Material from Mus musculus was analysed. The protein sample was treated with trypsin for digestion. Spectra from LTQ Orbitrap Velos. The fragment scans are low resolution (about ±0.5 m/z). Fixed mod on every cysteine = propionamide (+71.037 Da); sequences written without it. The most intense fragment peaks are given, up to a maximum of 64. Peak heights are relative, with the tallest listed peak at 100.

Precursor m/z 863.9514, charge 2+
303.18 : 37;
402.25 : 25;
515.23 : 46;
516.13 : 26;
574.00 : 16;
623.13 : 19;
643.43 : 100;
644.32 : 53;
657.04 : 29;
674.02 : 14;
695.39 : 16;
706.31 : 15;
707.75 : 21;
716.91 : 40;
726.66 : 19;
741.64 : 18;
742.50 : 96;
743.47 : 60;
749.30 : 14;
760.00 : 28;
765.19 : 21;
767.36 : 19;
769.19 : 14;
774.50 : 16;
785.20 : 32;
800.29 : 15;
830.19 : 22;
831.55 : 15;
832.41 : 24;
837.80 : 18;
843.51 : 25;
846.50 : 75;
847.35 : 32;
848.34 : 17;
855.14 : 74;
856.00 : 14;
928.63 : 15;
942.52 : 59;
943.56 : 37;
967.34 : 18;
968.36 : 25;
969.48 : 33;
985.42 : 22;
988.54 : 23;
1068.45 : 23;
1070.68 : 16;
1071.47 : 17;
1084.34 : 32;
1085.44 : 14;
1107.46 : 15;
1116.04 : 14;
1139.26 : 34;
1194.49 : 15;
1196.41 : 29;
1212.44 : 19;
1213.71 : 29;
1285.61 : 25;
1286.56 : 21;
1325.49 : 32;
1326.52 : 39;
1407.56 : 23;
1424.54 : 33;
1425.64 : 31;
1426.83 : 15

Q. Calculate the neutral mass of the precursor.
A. By the relation M = (m/z − 1.00728) × 2, M is 1725.888 Da.

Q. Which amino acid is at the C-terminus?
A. That is arginine (R).

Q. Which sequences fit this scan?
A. FFM[+15.9949]NTQSIVQLVQR
Probability correct: 99%
Other possibilities: none found

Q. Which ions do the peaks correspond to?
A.
303.18 y2
402.25 y3
515.23 y4
643.43 y5 or y11++
657.04 b5
716.91 y12++
742.50 y6
743.47 y6 isotope
767.36 b6-H2O
785.20 b6
855.14 p-H2O++
942.52 y8
943.56 y8 isotope
967.34 b8-H2O
968.36 b8-NH3
985.42 b8
1070.68 y9
1084.34 b9
1085.44 b9 isotope
1194.49 b10-H2O
1212.44 b10
1285.61 y11
1286.56 y11 isotope
1325.49 b11
1407.56 b12-NH3
1424.54 b12
1425.64 b12 isotope

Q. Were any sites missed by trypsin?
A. No missed sites.

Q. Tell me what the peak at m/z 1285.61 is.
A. Ion: y11. m/z: 1285.61. Corresponds to the last 11 residues (NTQSIVQLVQR), charge 1+.

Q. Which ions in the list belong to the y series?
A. y2, y3, y4, y6, y8, y9, y11 and y12.